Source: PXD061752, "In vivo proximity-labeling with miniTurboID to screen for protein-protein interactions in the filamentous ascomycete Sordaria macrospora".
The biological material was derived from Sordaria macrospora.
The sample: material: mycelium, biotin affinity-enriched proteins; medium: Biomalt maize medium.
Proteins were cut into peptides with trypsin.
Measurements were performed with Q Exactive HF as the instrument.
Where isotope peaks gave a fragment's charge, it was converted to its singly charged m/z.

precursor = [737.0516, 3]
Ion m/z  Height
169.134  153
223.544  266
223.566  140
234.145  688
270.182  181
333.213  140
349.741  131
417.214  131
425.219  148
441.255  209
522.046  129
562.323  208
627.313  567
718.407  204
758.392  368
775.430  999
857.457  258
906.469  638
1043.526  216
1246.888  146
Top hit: VLGM(ox)PPFVADFLMGGVSAAVSK (99%)
Chemical formula: C101H161N23O28S2 | Explained intensity: 78% | Bond coverage: 11 of 21 | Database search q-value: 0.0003 | Protein match: ADP/ATP translocase (SMACR_08176, A0A8S8ZKH8) | Residues: 7-28 | Stretches of unproven order: V1-G3, P5-F7, A9-D10, F11-L12, G15-V16, S17-A19, S21-K22
Annotation:
| m/z | ion |
|---|---|
| 234.145 | y2+ |
| 270.182 | b3+ |
| 333.213 | y3+ |
| 417.214 | b4+ |
| 562.323 | y6+ |
| 627.313 | internal PPFVAD |
| 718.407 | y8+ |
| 758.392 | b7+ |
| 775.430 | y9+ |
| 857.457 | b8+ |
| 906.469 | y10+ |
| 1043.526 | b10+ |